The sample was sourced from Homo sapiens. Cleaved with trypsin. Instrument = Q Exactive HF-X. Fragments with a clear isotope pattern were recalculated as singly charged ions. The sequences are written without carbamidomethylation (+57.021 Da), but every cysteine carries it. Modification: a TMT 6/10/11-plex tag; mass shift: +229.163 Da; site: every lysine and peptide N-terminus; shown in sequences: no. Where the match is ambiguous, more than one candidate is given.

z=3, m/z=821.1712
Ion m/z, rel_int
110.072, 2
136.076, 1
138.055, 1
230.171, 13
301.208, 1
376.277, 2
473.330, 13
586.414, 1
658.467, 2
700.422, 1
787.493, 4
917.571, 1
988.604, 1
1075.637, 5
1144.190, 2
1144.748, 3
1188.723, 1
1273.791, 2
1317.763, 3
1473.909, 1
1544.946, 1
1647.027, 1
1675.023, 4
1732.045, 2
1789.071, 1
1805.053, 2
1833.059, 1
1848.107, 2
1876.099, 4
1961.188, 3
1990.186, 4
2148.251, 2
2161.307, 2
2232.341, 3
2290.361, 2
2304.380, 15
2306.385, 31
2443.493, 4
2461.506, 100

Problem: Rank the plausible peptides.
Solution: AKMQASIEKGGSLPK
Estimated confidence: 0.99

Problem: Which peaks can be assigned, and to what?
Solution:
p: 2461.506
y2: 473.330
cleaved tag: 230.171
b6: 1075.637
b12: 1876.099
b9: 1675.023
y6: 787.493
y7: 1144.748
b8: 1317.763
y8: 1273.791
a12: 1848.107
b2: 658.467
y14: 2161.307
y1: 376.277
b10: 1732.045
b4: 917.571
a9: 1647.027
b11: 1789.071
b1: 301.208
y10: 1473.909
y3: 586.414
b7: 1188.723
y11: 1544.946
b5: 988.604

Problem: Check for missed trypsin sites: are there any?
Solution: The peptide has 2, after K2 and K9.